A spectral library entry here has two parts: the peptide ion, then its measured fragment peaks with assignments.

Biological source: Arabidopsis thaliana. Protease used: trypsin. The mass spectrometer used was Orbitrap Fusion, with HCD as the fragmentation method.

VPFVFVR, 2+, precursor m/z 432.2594
74.152	32	?
74.157	20	?
84.936	13	?
86.096	47	?
90.067	12	?
95.394	14	?
98.060	29	?
120.080	134	immonium F
126.053	12	?
135.058	11	?
146.256	10	?
158.091	12	y1-NH3+
169.133	127	a2+
175.119	153	y1+
181.634	45	?
197.128	76	b2+
201.122	14	?
217.133	460	int(PF-CO)
219.149	92	int(FV-CO)
220.817	11	?
245.128	290	int(PF)
247.144	86	int(FV)
257.160	70	y2-NH3+
274.186	49	y2+
302.232	14	?
344.196	84	b3+
382.726	392	y6++
394.212	36	int(FVF)
404.228	62	y3-NH3+
421.255	339	y3+
447.494	12	?
491.266	25	int(PFVF)
503.296	23	y4-NH3+
520.322	841	y4+
650.362	17	y5-NH3+
667.390	999	y5+
667.490	21	?
764.441	278	y6+
Confidence in the match: almost certain

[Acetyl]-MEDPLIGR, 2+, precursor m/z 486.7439
84.044	37	immonium E-H2O
86.096	86	immonium L/I
98.060	112	?
102.054	160	immonium E
104.045	17	?
104.052	176	immonium M
143.117	21	?
146.051	19	?
146.063	287	a1+
173.128	39	?
174.058	178	b1+
175.119	66	y1+
175.144	17	?
181.061	21	?
181.620	39	?
181.640	48	?
183.148	70	int(PL-CO)
199.070	44	?
211.144	87	int(PL)
215.114	18	y2-NH3+
217.081	28	int(ED-CO)
227.066	108	int(ED-H2O)
232.140	192	y2+
245.076	99	int(ED)
278.184	288	y5++
303.100	34	b2+
324.119	54	?
326.171	17	int(DPL)
328.196	21	y3-NH3+
345.224	167	y3+
409.207	16	?
437.205	30	?
458.307	120	y4+
515.178	43	b4+
532.353	17	?
538.335	36	y5-NH3+
555.360	999	y5+
670.385	123	y6+
781.415	40	y7-H2O+
799.430	136	y7+
Confidence in the match: almost certain

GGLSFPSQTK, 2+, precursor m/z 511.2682
86.096	814	immonium L/I
120.080	65	immonium F
129.102	46	y1-H2O+
136.075	47	?
138.055	84	?
147.113	58	y1+
166.061	53	?
181.630	118	?
201.123	60	int(LS)
207.112	97	?
219.080	54	?
223.155	47	?
228.134	115	b3+
234.124	54	?
248.160	56	y2+
251.150	281	?
252.152	376	?
260.161	68	?
261.162	106	?
286.118	53	?
295.140	71	int(PSQ-H2O)
297.155	127	b4-H2O+
313.152	71	int(PSQ)
315.166	136	b4+
331.140	77	?
331.197	101	?
354.189	53	y6++
364.235	68	?
365.238	253	?
376.222	48	y3+
398.224	79	?
399.200	47	?
414.198	59	int(PSQT)
416.230	68	?
463.250	121	y4+
527.321	50	?
542.292	80	y5-H2O+
560.303	999	y5+
707.371	293	y6+
794.402	399	y7+
Confidence in the match: almost certain

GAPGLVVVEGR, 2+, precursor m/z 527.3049
84.080	35	?
86.096	155	immonium L/I
101.070	92	a2+
104.052	50	?
127.086	88	?
129.065	44	b2+
129.101	54	?
130.064	43	?
155.081	527	?
172.108	139	?
175.118	69	y1+
181.622	71	?
185.163	48	?
232.140	212	y2+
240.170	95	?
268.165	503	int(PGL)
283.139	66	b4+
339.238	164	?
361.181	95	y3+
367.233	209	int(PGLV)
368.235	212	?
369.231	47	?
396.224	78	b5+
460.251	281	y4+
463.276	155	y9++
463.778	999	?
466.303	44	int(PGLVV)
467.303	78	?
500.181	119	?
518.797	46	?
559.319	679	y5+
658.387	527	y6+
659.389	778	?
771.473	118	y7+
772.473	301	?
781.385	57	?
828.489	216	y8+
829.493	556	?
842.452	32	?
926.549	154	?
Confidence in the match: almost certain

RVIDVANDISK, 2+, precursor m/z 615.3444
86.096	155	immonium L/I
129.102	124	y1-H2O+
130.086	82	y1-NH3+
147.112	136	y1+
175.119	27	?
181.622	23	?
187.072	28	?
201.123	23	int(IS)
216.134	86	y2-H2O+
230.077	43	int(ND)
234.144	389	y2+
246.156	180	?
258.108	63	?
284.088	23	?
301.114	39	int(AND)
325.187	40	?
347.228	102	y3+
361.182	44	?
369.262	27	b3+
442.235	63	b8++
462.254	24	y4+
467.260	28	b4-NH3+
484.287	239	b4+
490.226	33	?
542.289	23	b10++
583.355	202	b5+
603.305	39	?
606.338	54	p-H2O++
606.832	86	p-NH3++
654.391	158	b6+
731.365	47	?
746.400	51	y7+
768.433	105	b7+
811.472	43	?
842.388	46	?
859.423	65	?
866.431	67	b8-NH3+
883.458	999	b8+
996.543	140	b9+
1083.571	83	b10+
Confidence in the match: almost certain